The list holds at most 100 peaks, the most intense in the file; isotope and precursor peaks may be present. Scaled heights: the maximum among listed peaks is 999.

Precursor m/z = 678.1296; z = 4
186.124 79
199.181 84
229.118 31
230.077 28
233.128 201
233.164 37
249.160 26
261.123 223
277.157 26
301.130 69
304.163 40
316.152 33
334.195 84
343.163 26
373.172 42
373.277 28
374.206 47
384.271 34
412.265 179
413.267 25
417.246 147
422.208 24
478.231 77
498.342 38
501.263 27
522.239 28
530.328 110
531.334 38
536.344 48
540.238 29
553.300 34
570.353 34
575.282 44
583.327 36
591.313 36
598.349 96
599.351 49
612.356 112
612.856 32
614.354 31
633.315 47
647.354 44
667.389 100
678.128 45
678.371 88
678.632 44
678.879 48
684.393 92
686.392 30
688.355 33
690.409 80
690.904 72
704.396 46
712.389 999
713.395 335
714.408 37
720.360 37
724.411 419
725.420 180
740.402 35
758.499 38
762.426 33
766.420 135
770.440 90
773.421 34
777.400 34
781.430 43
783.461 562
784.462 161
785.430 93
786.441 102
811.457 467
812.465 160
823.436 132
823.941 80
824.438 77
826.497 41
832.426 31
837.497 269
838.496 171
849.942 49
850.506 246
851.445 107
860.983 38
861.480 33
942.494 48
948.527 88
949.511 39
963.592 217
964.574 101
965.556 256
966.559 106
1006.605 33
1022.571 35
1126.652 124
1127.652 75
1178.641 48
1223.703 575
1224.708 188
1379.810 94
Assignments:
304.163: y2 +ER
417.246: y3 +L
530.328: y4 +I
667.389: y5 +H
334.195: y5^2
724.411: y6 +G
837.497: y7 +L
965.556: y8 +Q
1178.641: y10 +NV
647.354: y11^2 +D
785.430: y13^2 +YL
849.942: y14^2 +E
942.494: y15^2 +K(cam)
186.124: b2 +KG
501.263: b5 +ISD
614.354: b6 +L
826.497: b8 +VL
766.420: b13^2
823.436: b14^2 +N
948.527: y8-NH3
678.128: precursor^4
316.152: int ISD
343.163: int LDN
373.172: int GISD
478.231: int K(cam)EY
591.313: int LK(cam)EY
531.334: y4 13C
725.420: y6 13C
823.941: b14^2 13C
824.438: b14^2 13C2
838.496: y7 13C
966.559: y8 13C
Best match: KGISDLVLK(cam)EYLDNVQLGHILER (confidence 0.80); or another sequence or form (confidence 0.20)

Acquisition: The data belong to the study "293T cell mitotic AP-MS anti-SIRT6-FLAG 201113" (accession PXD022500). Organism of origin: Homo sapiens. The sample: strain: HEK293T; material: cells; treatment: paclitaxel (mitotic arrest); time: mitosis; medium: DMEM with 10% fetal bovine serum; extract: anti-FLAG immunoprecipitation, in-gel digest. The proteins were cleaved with trypsin. These are HCD spectra acquired on Q Exactive HF.